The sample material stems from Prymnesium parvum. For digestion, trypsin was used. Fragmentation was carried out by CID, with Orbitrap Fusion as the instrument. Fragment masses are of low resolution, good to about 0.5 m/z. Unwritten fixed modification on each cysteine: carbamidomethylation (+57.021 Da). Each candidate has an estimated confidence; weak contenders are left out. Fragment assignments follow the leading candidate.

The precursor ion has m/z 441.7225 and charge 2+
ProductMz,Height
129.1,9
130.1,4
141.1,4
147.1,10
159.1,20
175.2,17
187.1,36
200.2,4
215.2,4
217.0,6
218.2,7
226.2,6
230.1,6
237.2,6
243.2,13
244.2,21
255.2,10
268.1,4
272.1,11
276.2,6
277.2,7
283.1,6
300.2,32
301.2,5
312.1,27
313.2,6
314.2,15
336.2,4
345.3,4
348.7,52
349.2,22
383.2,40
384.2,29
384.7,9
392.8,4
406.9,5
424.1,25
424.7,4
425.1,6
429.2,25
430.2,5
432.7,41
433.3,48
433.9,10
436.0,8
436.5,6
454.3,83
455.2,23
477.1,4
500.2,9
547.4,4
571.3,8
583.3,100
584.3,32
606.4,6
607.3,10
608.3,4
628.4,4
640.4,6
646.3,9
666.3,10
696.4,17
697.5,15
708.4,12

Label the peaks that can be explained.
175.2 is y1 +R; 312.1 is y2 +H; 383.2 is y3 +A; 454.3 is y4 +A; 583.3 is y5 +E; 696.4 is y6 +L; 348.7 is y6++; 187.1 is b2 +DA; 300.2 is b3 +L; 429.2 is b4 +E; 500.2 is b5 +A; 571.3 is b6 +A; 708.4 is b7 +H; 159.1 is a2; 272.1 is a3; 432.7 is prec-H2O++; 430.2 is b4 M+1; 455.2 is y4 M+1; 584.3 is y5 M+1

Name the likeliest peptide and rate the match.
DALEAAHR
Certainty: secure

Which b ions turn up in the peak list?
b2, b3, b4, b5, b6 and b7.

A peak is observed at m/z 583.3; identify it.
The signal at m/z 583.3 is annotated y5: the last 5 residues (EAAHR), charge 1+.

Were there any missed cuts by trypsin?
No site was missed.

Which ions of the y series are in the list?
y1, y2, y3, y4, y5 and y6.